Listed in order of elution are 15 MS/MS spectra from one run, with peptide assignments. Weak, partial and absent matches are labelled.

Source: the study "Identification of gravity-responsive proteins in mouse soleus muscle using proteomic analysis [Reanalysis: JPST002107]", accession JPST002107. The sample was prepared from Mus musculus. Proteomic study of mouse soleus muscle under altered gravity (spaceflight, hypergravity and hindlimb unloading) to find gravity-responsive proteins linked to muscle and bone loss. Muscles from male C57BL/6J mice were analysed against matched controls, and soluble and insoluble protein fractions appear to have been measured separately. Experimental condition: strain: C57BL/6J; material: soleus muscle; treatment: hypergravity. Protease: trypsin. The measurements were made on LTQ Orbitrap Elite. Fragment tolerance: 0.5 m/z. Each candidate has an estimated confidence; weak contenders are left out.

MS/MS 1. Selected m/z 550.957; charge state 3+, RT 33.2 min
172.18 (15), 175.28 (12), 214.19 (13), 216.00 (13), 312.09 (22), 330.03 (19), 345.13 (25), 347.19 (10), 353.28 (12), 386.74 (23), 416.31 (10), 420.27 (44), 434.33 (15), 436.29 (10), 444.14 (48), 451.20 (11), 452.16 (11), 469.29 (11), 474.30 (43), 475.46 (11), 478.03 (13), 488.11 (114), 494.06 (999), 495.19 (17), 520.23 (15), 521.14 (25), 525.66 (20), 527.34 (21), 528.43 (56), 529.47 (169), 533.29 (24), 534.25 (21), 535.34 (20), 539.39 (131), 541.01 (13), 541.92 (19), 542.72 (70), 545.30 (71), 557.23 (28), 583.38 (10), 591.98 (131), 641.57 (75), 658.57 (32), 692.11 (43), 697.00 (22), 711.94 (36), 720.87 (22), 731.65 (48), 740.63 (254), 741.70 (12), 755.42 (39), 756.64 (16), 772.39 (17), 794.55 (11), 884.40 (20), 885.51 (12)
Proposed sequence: GNPTVEVDLHTAK[+57.0215]GR
ID confidence: 50%
Next best: GNPTVEVDLH[+57.0215]TAKGR, 20%
The fragments leave the site open.
Matched peaks, assuming the first: 488.11 = y4 | 420.27 = y7^2+ | 527.34 = y9^2+ | 591.98 = y10^2+ | 641.57 = y11^2+ | 692.11 = y12^2+ | 740.63 = y13^2+ | 494.06 = y13^3+

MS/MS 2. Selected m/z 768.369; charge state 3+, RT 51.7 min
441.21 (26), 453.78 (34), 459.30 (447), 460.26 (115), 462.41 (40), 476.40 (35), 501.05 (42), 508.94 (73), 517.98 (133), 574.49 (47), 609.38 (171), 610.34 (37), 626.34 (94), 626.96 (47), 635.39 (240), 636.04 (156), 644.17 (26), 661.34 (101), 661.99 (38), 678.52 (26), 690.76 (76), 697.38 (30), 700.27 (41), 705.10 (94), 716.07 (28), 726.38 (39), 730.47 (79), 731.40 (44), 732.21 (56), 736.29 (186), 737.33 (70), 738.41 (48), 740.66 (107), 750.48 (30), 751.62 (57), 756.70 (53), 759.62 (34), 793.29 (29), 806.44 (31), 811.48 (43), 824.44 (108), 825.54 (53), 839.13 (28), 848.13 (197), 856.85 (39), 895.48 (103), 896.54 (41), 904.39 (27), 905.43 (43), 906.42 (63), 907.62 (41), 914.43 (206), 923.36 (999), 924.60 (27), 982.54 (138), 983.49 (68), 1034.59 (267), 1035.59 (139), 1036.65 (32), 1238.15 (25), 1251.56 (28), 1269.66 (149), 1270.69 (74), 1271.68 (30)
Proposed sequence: DIKHDPSLQPW[+3.9949]SASYDPGSAK
ID confidence: 90%
Next best: nothing close
Matched intensity: 67%
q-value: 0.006
Protein match: Carbonic anhydrase 3 (Ca3, P16015)
Residues: 37-57
Order not fixed by the main ion series: D1-H4, P6-L8, P10-W11, S14-Y15, P17-K21
Matched peaks: 459.30 = y5 | 574.49 = y6 | 824.44 = y8 | 895.48 = y9 | 982.54 = y10 | 1269.66 = y12 | 635.39 = y12^2+ | 848.13 = y16^2+ | 905.43 = y17^2+ | 609.38 = b5 | 453.78 = b8^2+ | 1034.59 = b9 | 517.98 = b9^2+ | 661.34 = b11^2+ | 705.10 = b12^2+ | 740.66 = b13^2+ | 923.36 = b16^2+ | 806.44 = y8-18 | 626.34 = y12-18^2+ | 476.40 = b4-18 | 460.26 = y5 iso1 | 610.34 = b5 iso1 | 825.54 = y8 iso1 | 896.54 = y9 iso1 | 983.49 = y10 iso1 | 1035.59 = b9 iso1 | 1270.69 = y12 iso1

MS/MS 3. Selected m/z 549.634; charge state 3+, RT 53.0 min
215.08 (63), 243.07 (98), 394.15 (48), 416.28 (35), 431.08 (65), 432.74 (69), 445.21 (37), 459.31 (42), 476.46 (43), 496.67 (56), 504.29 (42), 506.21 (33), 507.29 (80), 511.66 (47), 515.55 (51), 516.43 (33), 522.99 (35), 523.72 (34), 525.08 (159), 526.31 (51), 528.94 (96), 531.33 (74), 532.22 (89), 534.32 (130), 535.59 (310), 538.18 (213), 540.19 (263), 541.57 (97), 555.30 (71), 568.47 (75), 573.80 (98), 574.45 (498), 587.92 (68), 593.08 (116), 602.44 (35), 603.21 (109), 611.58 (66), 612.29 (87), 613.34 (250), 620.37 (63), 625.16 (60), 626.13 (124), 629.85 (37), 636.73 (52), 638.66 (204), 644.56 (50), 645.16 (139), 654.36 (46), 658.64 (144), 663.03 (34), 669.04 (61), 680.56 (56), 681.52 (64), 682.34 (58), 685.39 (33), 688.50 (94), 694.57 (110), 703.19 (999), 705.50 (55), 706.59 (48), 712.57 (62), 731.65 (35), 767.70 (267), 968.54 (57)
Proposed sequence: IEEALGDK[+43.0058]AVFAGRK
ID confidence: 75%
Next best: nothing close
Matched peaks: 603.21 = y11^2+ | 638.66 = y12^2+ | 703.19 = y13^2+ | 767.70 = y14^2+ | 243.07 = b2 | 613.34 = b6 | 535.59 = b10^2+ | 644.56 = b12^2+ | 215.08 = a2 | 538.18 = b5-18 or y10-17^2+

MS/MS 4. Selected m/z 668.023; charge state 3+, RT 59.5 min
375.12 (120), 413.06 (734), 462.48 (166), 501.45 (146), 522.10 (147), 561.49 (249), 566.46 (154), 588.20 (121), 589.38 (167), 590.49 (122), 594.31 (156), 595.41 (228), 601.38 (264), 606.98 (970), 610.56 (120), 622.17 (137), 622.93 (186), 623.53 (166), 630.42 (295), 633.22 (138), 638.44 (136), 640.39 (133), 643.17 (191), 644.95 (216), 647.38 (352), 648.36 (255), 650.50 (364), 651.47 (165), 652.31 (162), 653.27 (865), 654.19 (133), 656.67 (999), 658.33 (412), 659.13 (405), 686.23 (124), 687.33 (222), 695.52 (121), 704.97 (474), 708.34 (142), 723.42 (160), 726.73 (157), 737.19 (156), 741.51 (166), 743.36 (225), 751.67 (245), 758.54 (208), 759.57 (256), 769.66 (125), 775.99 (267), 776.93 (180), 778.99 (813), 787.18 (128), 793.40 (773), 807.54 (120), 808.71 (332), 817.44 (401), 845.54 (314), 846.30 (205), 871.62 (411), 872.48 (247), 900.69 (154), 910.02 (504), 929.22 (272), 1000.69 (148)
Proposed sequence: ALKDEEKM[+57.0215]ELQEIQLK
ID confidence: 35%
Next best: ALKDEEK[+57.0215]MELQEIQLK, 10%; ALKDEEKME[+57.0215]LQEIQLK, 5%; ALKDEE[+57.0215]KMELQEIQLK, 5%
The fragments leave the site open.
Matched peaks, assuming the first: 630.42 = y5 | 758.54 = y6 | 871.62 = y7 | 1000.69 = y8 | 723.42 = y11^2+ | 845.54 = y13^2+ | 606.98 = y14^3+ | 686.23 = b6 | 566.46 = b9^2+ | 622.93 = b10^2+ | 751.67 = b12^2+ | 872.48 = y7 iso1

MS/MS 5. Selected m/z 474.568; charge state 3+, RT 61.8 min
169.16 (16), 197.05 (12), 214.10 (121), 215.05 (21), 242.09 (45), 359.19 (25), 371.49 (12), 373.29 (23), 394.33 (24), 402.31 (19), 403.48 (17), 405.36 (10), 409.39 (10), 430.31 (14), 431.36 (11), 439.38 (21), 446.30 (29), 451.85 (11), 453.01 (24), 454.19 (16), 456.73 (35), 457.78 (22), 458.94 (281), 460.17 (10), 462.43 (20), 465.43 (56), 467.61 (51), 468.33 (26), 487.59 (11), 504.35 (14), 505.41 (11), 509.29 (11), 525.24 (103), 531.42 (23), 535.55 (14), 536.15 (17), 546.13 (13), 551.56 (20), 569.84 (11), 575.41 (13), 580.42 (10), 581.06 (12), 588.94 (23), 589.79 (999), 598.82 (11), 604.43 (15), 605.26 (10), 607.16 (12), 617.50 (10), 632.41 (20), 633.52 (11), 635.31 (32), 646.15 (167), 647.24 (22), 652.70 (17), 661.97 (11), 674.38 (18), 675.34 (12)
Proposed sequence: Q[+0.9840]RSATTTGSPGTEK
ID confidence: 40%
Next best: QR[+0.9840]SATTTGSPGTEK, 25%
The fragments leave the site open.
Matched peaks, assuming the first: 531.42 = y5 | 439.38 = y9^2+ | 525.24 = y11^2+ | 373.29 = b3 | 446.30 = b9^2+ | 359.19 = y3-18

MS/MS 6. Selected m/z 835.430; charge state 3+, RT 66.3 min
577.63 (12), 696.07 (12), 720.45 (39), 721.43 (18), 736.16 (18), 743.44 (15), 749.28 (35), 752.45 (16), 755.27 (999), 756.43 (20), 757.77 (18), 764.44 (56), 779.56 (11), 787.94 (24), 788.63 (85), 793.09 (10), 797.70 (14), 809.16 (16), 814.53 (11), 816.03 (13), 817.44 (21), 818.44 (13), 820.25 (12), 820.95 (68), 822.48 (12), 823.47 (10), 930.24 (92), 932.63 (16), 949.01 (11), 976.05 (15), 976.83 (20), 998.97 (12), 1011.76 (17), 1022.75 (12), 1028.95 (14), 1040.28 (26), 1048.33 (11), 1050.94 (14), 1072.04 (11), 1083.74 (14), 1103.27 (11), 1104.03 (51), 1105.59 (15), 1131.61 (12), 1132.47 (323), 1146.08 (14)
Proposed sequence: AAVPSGASTGIYE[+57.0215]ALELRDGDKAR
ID confidence: 10%
Next best: AAVPSGASTGIYEALE[+57.0215]LRDGDKAR, 10%; AAVPSGASTGIYEALELRDGDK[+57.0215]AR, 5%
The fragments leave the site open.
Matched peaks, assuming the first: 817.44 = y7 | 930.24 = y8 | 1040.28 = y19^2+ | 1132.47 = y21^2+ | 755.27 = y21^3+ | 818.44 = y7 iso1

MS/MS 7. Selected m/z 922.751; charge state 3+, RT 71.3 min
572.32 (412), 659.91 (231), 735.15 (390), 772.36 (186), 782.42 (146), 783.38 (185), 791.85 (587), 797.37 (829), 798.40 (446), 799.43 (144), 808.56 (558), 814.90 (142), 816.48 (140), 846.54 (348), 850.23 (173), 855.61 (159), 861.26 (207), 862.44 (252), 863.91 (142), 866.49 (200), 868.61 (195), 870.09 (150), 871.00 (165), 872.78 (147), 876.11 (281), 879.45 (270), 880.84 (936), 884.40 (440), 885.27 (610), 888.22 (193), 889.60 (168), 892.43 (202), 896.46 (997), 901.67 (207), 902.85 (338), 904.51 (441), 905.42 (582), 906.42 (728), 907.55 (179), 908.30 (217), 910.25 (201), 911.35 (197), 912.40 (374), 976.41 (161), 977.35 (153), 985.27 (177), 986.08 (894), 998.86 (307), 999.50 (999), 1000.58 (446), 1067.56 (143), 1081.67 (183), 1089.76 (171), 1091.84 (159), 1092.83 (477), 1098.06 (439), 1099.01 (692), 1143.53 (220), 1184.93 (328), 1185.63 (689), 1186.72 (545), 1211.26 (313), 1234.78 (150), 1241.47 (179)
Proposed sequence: NRQPPDSGPMC[+57.0215]DLLWSDPQPQN[+0.9840]GR
ID confidence: 80%
Next best: NRQPPDSGPMC[+57.0215]DLLWSDPQPQ[+0.9840]NGR, 10%
The fragments leave the site open.
Protein match: Serine/threonine-protein phosphatase 5 (Ppp5c, Q60676)
Residues: 372-395
Matched peaks, assuming the first: 572.32 = y5 | 797.37 = y7 | 912.40 = y8 | 999.50 = y9 | 1185.63 = y10 | 1184.93 = y21^2+ | 735.15 = b13^2+ | 791.85 = b14^2+ | 884.40 = b15^2+ | 1098.06 = b19^2+ | 798.40 = y7 iso1 | 1000.58 = y9 iso1 | 1186.72 = y10 iso1

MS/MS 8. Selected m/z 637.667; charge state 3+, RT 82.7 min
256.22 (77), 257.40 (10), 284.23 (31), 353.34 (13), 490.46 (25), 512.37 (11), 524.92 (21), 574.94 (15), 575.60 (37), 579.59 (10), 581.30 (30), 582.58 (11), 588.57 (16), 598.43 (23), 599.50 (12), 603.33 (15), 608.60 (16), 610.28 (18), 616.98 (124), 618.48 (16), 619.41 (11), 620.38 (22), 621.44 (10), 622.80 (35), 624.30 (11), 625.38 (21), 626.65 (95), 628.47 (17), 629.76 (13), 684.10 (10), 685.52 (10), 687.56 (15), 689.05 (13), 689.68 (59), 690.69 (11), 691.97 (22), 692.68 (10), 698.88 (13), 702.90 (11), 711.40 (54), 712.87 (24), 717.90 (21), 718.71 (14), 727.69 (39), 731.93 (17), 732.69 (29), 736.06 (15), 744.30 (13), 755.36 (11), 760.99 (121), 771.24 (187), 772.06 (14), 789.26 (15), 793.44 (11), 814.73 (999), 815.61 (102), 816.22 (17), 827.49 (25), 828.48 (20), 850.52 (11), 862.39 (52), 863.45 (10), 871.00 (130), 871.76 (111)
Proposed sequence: [+57.0215]-LLSYVDDEAFIRDVAK
ID confidence: 35%
Next best: nothing close
Matched peaks: 524.92 = y9^2+ | 689.68 = y12^2+ | 771.24 = y13^2+ | 814.73 = y14^2+ | 871.00 = y15^2+ | 284.23 = b2 | 256.22 = a2

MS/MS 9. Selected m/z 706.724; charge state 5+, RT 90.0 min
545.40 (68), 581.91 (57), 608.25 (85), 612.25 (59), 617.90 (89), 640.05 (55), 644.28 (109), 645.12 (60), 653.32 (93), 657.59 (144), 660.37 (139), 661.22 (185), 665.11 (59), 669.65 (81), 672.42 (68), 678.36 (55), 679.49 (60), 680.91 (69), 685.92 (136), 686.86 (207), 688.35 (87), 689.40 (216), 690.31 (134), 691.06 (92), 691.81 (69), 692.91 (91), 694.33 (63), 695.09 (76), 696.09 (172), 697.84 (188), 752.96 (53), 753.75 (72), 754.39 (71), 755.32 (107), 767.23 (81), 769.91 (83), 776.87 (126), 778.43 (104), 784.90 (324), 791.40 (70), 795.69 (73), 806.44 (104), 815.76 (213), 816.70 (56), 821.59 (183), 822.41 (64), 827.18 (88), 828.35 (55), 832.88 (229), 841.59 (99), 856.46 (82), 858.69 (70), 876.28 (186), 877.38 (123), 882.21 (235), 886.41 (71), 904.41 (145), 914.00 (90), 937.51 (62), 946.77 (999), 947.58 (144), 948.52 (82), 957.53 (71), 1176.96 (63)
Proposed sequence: unidentified

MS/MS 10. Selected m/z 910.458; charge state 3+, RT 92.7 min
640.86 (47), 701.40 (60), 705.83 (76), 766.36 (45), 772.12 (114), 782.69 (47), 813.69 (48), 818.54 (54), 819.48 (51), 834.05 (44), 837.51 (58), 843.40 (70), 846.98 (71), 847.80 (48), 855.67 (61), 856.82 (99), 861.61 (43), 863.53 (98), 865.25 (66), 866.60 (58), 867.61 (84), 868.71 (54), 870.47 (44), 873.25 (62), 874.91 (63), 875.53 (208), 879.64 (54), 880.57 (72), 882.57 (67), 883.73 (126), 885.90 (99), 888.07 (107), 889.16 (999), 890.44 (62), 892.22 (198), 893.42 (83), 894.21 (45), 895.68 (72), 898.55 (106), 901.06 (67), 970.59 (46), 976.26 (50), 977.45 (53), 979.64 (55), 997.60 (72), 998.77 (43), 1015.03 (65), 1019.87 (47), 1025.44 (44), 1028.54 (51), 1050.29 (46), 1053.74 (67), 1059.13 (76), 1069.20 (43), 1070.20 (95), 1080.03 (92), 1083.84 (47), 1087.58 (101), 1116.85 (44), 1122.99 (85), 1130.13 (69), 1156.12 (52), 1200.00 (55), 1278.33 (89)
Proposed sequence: TAIQAAGYPDKVVIGM[+57.0215]DVAASEFYR
ID confidence: 15%
Next best: TAIQAAGYPDKVVIGMD[+57.0215]VAASEFYR, 10%; TAIQAAGYPDK[+57.0215]VVIGMDVAASEFYR, 5%
The fragments leave the site open.
Matched peaks, assuming the first: 701.40 = y5 | 772.12 = y6 | 843.40 = y7 | 1087.58 = y19^2+ | 1278.33 = b24^2+ | 885.90 = b17-17^2+ or b17-18^2+ | 1122.99 = y20^2+ or b22^2+

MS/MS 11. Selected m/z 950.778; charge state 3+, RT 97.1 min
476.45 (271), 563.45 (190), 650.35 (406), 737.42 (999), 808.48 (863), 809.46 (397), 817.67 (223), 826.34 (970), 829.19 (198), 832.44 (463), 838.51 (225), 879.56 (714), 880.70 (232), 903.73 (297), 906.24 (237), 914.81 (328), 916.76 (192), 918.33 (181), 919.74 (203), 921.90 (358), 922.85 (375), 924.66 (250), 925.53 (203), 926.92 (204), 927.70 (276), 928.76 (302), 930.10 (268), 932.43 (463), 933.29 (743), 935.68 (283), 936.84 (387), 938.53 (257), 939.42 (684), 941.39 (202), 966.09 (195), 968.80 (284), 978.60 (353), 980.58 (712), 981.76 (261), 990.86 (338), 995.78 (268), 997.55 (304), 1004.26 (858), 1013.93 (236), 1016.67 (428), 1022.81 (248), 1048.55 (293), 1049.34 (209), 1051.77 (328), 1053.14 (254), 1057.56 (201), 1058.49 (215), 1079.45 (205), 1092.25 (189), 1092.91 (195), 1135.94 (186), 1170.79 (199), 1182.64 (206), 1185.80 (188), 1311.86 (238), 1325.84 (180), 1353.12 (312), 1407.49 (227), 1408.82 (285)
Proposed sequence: [+43.0058]-EKLC[+57.0215]YVALDFEQEMATAASSSSLEK
ID confidence: 40%
Next best: EK[+43.0058]LC[+57.0215]YVALDFEQEMATAASSSSLEK, 10%
The fragments leave the site open.
Matched peaks, assuming the first: 476.45 = y4 | 563.45 = y5 | 650.35 = y6 | 808.48 = y8 | 879.56 = y9 | 980.58 = y10 | 1051.77 = y11 | 1182.64 = y12 | 1092.25 = b19-18^2+ | 737.42 = y7 or b5 | 1048.55 = b18-18^2+ or y20-18^2+ | 1057.56 = y20^2+ or b18^2+ | 809.46 = y8 iso1 | 880.70 = y9 iso1 | 981.76 = y10 iso1

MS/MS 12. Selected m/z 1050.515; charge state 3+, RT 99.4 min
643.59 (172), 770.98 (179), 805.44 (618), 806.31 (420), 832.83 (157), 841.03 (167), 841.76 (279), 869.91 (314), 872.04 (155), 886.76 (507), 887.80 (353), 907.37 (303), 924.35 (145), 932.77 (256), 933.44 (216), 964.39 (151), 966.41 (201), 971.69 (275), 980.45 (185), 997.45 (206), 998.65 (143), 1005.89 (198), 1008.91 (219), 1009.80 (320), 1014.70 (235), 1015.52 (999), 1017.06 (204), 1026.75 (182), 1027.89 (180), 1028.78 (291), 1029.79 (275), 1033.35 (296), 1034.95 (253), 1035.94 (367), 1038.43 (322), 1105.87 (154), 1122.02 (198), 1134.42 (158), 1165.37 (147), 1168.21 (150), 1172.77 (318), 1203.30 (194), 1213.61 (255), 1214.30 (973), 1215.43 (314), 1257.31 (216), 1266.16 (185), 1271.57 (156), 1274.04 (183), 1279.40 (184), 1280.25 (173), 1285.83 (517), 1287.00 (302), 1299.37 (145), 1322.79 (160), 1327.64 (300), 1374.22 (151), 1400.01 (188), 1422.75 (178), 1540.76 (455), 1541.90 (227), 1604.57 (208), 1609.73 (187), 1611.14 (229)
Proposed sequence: YGK[+58.0055]DATNVGDEGGFAPNILENNEALELLK
ID confidence: 35%
Next best: nothing close
Matched peaks: 1172.77 = y10 | 1285.83 = y11 | 643.59 = y11^2+ | 805.44 = y14^2+ | 841.03 = y15^2+ | 971.69 = y18^2+ | 1035.94 = y19^2+ | 1122.02 = y21^2+ | 1279.40 = y24^2+ | 907.37 = b8 | 964.39 = b9 | 1322.79 = b13 | 1540.76 = b15 | 770.98 = b15^2+ | 1168.21 = b22^2+ | 1287.00 = y11 iso1 | 1541.90 = b15 iso1

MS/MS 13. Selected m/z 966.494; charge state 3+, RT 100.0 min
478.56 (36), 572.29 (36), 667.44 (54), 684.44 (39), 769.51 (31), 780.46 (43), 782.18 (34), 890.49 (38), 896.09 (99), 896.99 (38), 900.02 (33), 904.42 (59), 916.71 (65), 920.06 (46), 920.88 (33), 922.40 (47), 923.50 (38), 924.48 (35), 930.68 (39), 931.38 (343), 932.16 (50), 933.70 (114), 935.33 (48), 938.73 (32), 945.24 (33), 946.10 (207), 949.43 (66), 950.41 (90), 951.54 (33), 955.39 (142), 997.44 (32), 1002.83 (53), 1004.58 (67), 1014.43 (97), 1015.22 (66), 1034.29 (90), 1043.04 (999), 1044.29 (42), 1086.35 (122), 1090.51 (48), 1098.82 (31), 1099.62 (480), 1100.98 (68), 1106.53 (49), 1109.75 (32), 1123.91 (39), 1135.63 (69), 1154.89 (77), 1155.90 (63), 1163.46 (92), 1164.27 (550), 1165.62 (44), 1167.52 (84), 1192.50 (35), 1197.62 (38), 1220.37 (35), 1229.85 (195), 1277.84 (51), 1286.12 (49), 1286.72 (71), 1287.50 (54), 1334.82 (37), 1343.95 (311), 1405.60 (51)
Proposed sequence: VPKPGPRSGRFC[+57.0215]C[+57.0215]EPAGGLTSLTEPPK with an M+2 precursor
ID confidence: 30%
Next best: nothing close
Matched peaks: 684.44 = y6 | 1099.62 = y11 | 1286.12 = y24^2+ | 1106.53 = b21^2+ | 1163.46 = b22^2+ | 1014.43 = b10-18

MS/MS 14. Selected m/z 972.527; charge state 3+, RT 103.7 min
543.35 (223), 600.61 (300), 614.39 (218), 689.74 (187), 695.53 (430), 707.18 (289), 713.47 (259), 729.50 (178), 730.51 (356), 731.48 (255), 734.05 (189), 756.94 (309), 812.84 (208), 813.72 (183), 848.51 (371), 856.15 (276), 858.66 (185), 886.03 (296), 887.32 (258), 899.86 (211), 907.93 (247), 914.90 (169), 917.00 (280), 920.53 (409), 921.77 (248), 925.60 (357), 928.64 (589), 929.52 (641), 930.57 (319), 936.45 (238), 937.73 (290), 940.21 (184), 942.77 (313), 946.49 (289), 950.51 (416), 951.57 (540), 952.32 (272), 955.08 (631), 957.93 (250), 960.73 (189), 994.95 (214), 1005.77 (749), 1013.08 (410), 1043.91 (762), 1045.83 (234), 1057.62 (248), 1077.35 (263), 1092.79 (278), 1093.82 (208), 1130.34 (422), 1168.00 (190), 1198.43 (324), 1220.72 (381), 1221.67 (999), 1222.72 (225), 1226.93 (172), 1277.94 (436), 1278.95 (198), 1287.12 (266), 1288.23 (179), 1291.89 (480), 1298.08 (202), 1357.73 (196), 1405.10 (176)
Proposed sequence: [+57.0215]-VIADNVKDWSKVVLAYEPVWAIGTGK
ID confidence: 20%
Next best: VIADNVKDWSK[+57.0215]VVLAYEPVWAIGTGK, 5%
The fragments leave the site open.
Matched peaks, assuming the first: 928.64 = y9 | 1057.62 = y10 | 1220.72 = y11 | 1291.89 = y12 | 848.51 = b15^2+ | 994.95 = b17^2+ | 1092.79 = b19^2+ | 1277.94 = b22^2+ | 707.18 = b12^2+ or y19^3+

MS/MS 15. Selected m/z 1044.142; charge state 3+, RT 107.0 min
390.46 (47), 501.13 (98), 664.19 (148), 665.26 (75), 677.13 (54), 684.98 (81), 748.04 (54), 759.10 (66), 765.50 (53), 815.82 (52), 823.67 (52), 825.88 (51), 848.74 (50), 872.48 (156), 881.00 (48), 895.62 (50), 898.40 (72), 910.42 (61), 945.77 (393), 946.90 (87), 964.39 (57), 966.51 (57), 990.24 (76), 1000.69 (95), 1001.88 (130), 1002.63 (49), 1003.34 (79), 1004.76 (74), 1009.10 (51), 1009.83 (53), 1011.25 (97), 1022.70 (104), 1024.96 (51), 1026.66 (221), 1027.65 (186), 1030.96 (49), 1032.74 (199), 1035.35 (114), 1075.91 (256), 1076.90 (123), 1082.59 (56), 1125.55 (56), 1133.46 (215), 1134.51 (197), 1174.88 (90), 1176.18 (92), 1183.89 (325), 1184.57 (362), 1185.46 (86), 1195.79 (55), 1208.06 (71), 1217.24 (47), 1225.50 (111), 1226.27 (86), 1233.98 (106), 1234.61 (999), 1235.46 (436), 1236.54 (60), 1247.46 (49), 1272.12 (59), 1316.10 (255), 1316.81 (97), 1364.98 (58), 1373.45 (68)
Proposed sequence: C[+57.0215]NEN[-17.0265]YTTDFIFNLYSEEGKGIFDSRK
ID confidence: 20%
Next best: C[+57.0215]N[-17.0265]ENYTTDFIFNLYSEEGKGIFDSRK, 20%
The fragments leave the site open.
Matched peaks, assuming the first: 765.50 = y6 | 945.77 = y16^2+ | 1001.88 = y17^2+ | 1075.91 = y18^2+ | 1133.46 = y19^2+ | 1234.61 = y21^2+ | 1316.10 = y22^2+ | 501.13 = b4 | 664.19 = b5 | 964.39 = b8-17 | 881.00 = b14-18^2+ | 1183.89 = y20^2+ or b20^2+ | 665.26 = b5 iso1